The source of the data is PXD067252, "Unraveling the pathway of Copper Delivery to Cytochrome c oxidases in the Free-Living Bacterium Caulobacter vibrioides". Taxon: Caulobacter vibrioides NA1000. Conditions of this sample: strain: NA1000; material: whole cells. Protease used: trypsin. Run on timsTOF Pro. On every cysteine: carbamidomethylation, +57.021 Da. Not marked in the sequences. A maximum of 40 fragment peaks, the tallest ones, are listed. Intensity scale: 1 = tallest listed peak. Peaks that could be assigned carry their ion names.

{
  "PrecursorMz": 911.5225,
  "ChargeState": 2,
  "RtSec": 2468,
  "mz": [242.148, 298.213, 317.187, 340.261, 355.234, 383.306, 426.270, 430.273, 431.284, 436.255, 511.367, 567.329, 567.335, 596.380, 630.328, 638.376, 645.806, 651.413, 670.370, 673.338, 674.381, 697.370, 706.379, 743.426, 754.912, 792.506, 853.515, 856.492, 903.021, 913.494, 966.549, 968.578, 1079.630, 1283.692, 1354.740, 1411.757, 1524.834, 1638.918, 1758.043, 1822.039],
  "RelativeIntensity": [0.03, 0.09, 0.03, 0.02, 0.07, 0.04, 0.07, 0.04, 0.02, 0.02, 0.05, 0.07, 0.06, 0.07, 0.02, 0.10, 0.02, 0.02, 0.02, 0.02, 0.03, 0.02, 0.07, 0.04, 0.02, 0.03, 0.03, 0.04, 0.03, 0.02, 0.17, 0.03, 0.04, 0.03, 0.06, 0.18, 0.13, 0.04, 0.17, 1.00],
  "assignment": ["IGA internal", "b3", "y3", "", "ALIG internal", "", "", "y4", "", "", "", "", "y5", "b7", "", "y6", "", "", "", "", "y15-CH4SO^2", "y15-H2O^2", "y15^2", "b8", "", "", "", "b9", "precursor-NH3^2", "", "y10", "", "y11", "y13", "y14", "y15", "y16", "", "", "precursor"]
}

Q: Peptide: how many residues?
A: Number of residues: 19.

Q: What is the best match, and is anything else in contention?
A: IALIGAGM(ox)IGGTLAHIAAR
Estimated probability: 0.99

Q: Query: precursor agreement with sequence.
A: With a calculated m/z of 911.5220, the error comes to +0.5 ppm.

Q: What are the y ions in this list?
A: y3, y4, y5, y6, y10, y11, y13, y14, y15 and y16.